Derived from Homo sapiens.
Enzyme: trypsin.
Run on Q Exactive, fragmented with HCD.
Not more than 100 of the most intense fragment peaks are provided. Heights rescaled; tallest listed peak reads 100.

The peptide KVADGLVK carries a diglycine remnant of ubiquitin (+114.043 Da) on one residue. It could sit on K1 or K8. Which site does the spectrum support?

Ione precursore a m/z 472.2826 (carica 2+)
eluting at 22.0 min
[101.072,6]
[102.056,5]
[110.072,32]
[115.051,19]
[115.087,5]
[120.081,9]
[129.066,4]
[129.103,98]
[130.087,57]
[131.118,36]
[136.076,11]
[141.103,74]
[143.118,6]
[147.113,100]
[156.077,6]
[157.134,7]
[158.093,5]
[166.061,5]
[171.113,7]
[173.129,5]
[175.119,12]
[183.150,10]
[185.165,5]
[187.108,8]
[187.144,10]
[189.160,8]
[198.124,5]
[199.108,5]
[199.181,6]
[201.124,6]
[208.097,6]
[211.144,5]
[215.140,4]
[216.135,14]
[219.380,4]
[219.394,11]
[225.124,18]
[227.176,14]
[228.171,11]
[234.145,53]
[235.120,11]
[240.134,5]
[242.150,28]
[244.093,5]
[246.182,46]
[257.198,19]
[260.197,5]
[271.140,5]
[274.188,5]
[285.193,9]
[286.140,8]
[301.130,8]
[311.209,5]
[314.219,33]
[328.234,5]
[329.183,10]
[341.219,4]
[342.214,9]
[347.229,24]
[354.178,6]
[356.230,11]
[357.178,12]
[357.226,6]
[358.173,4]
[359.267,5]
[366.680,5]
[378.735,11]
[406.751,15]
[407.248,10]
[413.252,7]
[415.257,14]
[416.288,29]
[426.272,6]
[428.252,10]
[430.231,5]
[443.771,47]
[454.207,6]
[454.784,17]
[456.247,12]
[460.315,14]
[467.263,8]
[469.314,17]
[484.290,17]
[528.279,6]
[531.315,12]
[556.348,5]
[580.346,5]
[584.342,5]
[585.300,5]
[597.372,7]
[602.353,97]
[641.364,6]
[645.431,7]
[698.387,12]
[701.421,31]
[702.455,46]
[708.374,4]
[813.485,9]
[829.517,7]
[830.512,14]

The signal assigned to y1 at 147.113, y2 at 246.182 and y6 at 602.353 is compatible with K1 and not with K8. The site is K1, that is, K(+114.04)VADGLVK.

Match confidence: high, 99%
Peak labels:
- y1, 147.113
- y1-18, 129.103
- y6, 602.353
- y1-17, 130.087
- y2, 246.182
- a2, 314.219
- y7, 701.421
- y4, 416.288
- y5, 531.315
- b6, 698.387
- int ADGL, 357.178
- y2-18, 228.171
- b2, 342.214
- int VAD, 286.140
- b3, 413.252
- b4, 528.279
- int ADG, 244.093
- y3, 359.267
- b5, 585.300
- y6-18, 584.342